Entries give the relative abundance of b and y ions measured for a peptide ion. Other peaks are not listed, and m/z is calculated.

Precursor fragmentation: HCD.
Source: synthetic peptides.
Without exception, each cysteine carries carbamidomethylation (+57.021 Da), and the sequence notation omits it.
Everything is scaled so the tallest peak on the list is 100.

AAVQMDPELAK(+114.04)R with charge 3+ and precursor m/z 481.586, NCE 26
143.081	23	b2
175.119	15	y1
242.150	14	b3
301.193	14	y4(2+)
370.208	10	b4
414.240	100	y6(2+)
417.257	24	y2
471.754	10	y7(2+)
488.294	79	y3
501.249	5	b5
537.274	13	y8(2+)
601.378	80	y4
616.276	23	b6
650.838	17	y10(2+)
730.421	11	y5
827.473	49	y6
842.371	21	b8
942.500	18	y7
1073.541	21	y8

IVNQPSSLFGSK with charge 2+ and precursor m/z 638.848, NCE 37
147.113	5	y1
213.160	33	b2
234.145	6	y2
291.166	21	y3
327.203	13	b3
411.721	6	y8(2+)
438.235	38	y4
455.261	2	b4
551.319	12	y5
552.314	2	b5
638.351	14	y6
639.346	3	b6
725.383	14	y7
726.378	4	b7
822.436	100	y8
950.494	2	y9
1064.537	12	y10
1163.605	2	y11

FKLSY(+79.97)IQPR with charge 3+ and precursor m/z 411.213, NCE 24
136.589	8	y2(2+)
175.119	13	y1
257.161	4	y4(2+)
272.172	100	y2
276.171	7	b2
360.162	10	b5(2+)
389.255	6	b3
400.230	45	y3
416.704	2	b6(2+)
422.192	3	y6(2+)
476.287	7	b4
478.734	6	y7(2+)
480.733	2	b7(2+)
513.314	15	y4
542.781	22	y8(2+)
719.316	50	b5
756.344	3	y5
832.400	22	b6
843.376	4	y6

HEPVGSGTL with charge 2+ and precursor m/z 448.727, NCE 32
132.102	51	y1
232.119	2	b4(2+)
233.150	18	y2
260.629	1	b5(2+)
267.109	100	b2
304.145	2	b6(2+)
364.162	2	b3
383.180	3	b8(2+)
463.230	22	b4
520.251	18	b5
607.283	10	b6
664.305	28	b7
765.353	11	b8

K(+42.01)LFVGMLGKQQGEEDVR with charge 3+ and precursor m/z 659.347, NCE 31
175.119	9	y1
274.187	31	y2
284.197	35	b2
431.265	10	b3
444.754	7	b8(2+)
544.770	21	y9(2+)
573.281	9	y10(2+)
629.823	12	y11(2+)
704.321	14	y6
723.854	54	y13(2+)
773.388	27	y14(2+)
846.922	100	y15(2+)
903.464	11	y16(2+)
960.438	13	y8
1145.555	9	y10

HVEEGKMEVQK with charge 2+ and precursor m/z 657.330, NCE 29
147.113	13	y1
237.135	87	b2
275.171	15	y2
366.177	13	b3
374.240	7	y3
495.220	5	b4
503.282	4	y4
584.277	15	b10(2+)
588.800	19	y10(2+)
819.439	12	y7
940.419	15	b8
948.482	20	y8
1039.488	20	b9
1077.525	100	y9
1167.546	6	b10
1176.593	20	y10

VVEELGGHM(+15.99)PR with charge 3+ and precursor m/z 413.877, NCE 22
199.144	20	b2
272.172	5	y2
307.147	2	y5(2+)
335.658	7	y6(2+)
392.200	18	y7(2+)
419.207	4	y3
456.721	11	y8(2+)
457.229	5	b4
521.243	100	y9(2+)
556.266	3	y4
570.777	48	y10(2+)
613.287	4	y5
670.309	14	y6
783.393	6	y7
912.436	2	y8

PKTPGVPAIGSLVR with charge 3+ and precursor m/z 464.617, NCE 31
175.119	8	y1
226.155	14	b2
274.187	3	y2
290.676	4	b6(2+)
322.708	2	y6(2+)
327.203	7	b3
339.203	6	b7(2+)
374.721	8	b8(2+)
387.271	4	y3
406.753	51	y8(2+)
424.255	1	b4
431.263	1	b9(2+)
474.303	14	y4
481.277	2	b5
484.798	1	y10(2+)
503.290	1	b11(2+)
531.325	100	y5
533.324	3	y11(2+)
580.345	18	b6
644.409	56	y6
715.446	36	y7
748.435	12	b8
812.499	21	y8

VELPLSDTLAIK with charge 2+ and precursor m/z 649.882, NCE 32
147.113	4	y1
229.118	100	b2
260.197	3	y2
331.234	3	y3
342.202	8	b3
444.318	2	y4
479.284	57	y9(2+)
535.826	12	y10(2+)
545.366	6	y5
660.393	4	y6
747.425	25	y7
860.509	14	y8
957.562	73	y9
1070.646	10	y10
1199.688	1	y11

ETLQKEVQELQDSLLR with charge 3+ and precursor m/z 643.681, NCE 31
175.119	14	y1
231.098	9	b2
288.203	10	y2
366.206	3	y6(2+)
401.287	7	y3
422.748	1	y7(2+)
472.240	3	b4
478.756	4	b8(2+)
488.319	40	y4
543.277	5	b9(2+)
603.346	66	y5
729.402	15	y12(2+)
731.405	100	y6
793.431	8	y13(2+)
828.446	9	b7
844.489	35	y7
849.973	8	y14(2+)
956.505	11	b8
973.531	29	y8
1085.547	9	b9
1101.590	8	y9
1198.631	1	b10
1200.658	4	y10
1329.701	4	y11

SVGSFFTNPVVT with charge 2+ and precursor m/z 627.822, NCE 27
120.066	58	y1
187.108	55	b2
219.134	100	y2
244.129	9	b3
331.161	13	b4
415.255	28	y4
478.230	10	b5
529.298	4	y5
625.298	9	b6
726.346	5	b7
777.414	5	y7
840.389	96	b8
937.441	21	b9
1036.510	54	b10
1135.578	10	b11

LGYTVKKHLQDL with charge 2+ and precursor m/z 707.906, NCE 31
132.102	14	y1
171.113	5	b2
334.176	14	b3
375.187	14	y3
435.224	14	b4
488.271	9	y4
520.816	9	b9(2+)
541.322	27	y9(2+)
584.846	41	b10(2+)
622.854	32	y10(2+)
625.330	32	y5
642.359	73	b11(2+)
651.364	100	y11(2+)
753.425	18	y6
790.482	14	b7
881.520	32	y7
980.589	18	y8
1040.625	23	b9
1081.636	18	y9
1301.721	9	y11

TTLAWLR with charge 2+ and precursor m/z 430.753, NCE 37
175.119	41	y1
203.103	23	b2
288.203	16	y2
316.187	1	b3
474.282	38	y3
545.319	100	y4
658.404	81	y5
759.451	10	y6